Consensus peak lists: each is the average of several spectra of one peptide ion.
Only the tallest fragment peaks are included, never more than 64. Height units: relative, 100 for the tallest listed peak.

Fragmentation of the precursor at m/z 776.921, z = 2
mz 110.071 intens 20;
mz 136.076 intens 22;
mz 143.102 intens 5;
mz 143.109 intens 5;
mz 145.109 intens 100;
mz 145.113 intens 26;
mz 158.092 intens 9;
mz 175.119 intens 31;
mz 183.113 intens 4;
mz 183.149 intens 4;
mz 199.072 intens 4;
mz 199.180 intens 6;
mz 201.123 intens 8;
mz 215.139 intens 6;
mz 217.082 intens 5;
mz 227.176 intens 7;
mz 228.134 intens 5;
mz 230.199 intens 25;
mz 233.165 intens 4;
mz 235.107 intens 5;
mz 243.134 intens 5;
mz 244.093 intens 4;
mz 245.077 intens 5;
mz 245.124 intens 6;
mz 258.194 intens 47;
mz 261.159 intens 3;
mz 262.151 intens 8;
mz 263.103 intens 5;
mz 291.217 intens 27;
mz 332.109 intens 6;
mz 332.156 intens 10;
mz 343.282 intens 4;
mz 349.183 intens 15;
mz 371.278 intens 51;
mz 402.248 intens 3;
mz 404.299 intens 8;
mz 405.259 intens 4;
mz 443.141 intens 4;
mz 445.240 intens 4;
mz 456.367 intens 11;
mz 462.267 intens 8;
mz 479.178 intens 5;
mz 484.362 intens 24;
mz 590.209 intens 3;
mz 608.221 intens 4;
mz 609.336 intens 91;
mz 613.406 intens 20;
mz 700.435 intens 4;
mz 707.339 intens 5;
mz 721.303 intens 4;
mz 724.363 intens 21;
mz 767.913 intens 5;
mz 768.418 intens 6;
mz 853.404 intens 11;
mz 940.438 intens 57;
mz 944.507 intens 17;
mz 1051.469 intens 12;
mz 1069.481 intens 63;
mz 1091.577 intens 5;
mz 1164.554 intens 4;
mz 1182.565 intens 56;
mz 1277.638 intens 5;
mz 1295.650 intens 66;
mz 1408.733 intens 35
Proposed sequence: [iTRAQ4plex]-ILIESEDFISSR
Assignment confidence: 0.99
Mods: an iTRAQ 4-plex tag on the N-terminus | Formula: C66[13C]3H113N16[15N]O23 | Calculated mass: 1551.8266 Da | Stretches of unproven order: none
Fragment assignments:
175.119,y1
262.151,y2
349.183,y3
462.267,y4
609.336,y5
724.363,y6
853.404,y7
940.438,y8
1069.481,y9
1182.565,y10
1295.650,y11
258.194,b1
371.278,b2
484.362,b3
613.406,b4
700.435,b5
944.507,b7
1091.577,b8
158.092,y1-17
245.124,y2-17
332.156,y3-17
445.240,y4-17
707.339,y6-17
1051.469,y9-18
1164.554,y10-18
1277.638,y11-18
230.199,a1
343.282,a2
456.367,a3
767.913,precursor-18^2+
183.113,internal-IS-18
199.072,internal-ES-18
199.180,internal-LI-28
201.123,internal-IS
215.139,internal-IE-28
217.082,internal-ES
227.176,internal-LI
233.165,internal-FI-28
235.107,internal-DF-28
243.134,internal-IE
245.077,internal-ED
261.159,internal-FI
263.103,internal-DF
332.109,internal-SED
479.178,internal-SEDF
145.109,cleaved tag
768.418,precursor-18^2+ isotope

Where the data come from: The specimen is from Plasmodium falciparum. The peptide ions were fragmented by HCD.